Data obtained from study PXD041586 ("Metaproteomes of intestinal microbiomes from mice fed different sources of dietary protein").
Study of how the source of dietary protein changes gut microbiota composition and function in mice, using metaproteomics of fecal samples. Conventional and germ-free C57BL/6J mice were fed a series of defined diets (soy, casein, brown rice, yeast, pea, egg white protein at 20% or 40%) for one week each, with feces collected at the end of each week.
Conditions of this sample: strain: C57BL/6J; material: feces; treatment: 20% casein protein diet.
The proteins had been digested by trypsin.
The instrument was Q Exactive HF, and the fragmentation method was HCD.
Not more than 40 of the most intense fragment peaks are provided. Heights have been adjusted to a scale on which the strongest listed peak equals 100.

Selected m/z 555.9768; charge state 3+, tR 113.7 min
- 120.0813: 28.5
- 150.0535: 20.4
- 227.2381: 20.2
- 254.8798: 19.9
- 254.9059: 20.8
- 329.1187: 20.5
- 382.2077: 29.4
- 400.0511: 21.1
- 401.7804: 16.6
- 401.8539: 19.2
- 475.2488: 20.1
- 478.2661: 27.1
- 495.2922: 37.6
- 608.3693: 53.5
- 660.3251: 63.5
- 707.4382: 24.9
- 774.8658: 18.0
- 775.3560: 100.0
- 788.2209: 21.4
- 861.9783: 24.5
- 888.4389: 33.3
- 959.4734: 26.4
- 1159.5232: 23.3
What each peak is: 660.3251 (y6), 775.3560 (y7), 888.4389 (y8), 959.4734 (y9), 382.2077 (b4), 495.2922 (b5), 608.3693 (b6), 707.4382 (b7), 478.2661 (b5-NH3)
Best match: NPLGLIVALDENQAAK (90%)
Modified residues: none; Error: -0.7 ppm; Intensity explained: 57%; Cleavages seen: 7 of 15; From protein: Sucrase-isomaltase, intestinal (Sis, F8VQM5); Precursor neutral mass: 1664.909 Da